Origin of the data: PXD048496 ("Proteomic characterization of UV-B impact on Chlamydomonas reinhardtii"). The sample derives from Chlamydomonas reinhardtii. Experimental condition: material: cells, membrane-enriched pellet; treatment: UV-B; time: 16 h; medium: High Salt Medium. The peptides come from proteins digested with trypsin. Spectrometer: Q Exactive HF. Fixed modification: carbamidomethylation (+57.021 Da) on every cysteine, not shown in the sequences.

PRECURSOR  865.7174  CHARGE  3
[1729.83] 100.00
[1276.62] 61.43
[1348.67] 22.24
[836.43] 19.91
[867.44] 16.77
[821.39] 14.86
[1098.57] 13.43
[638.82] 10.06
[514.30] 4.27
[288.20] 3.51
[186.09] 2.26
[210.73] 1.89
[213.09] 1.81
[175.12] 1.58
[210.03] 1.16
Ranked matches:
1. GQGNPDTGDDYGAAPDLDHANPELR (0.90)
Precursor error: +1.3 ppm | Share of listed intensity explained: 37% | Bond coverage: 6 of 24 | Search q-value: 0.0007
Assignments: 175.12 (y1) | 186.09 (b2) | 288.20 (y2) | 514.30 (y4) | 638.82 (y11^2) | 836.43 (y7) | 1276.62 (y11)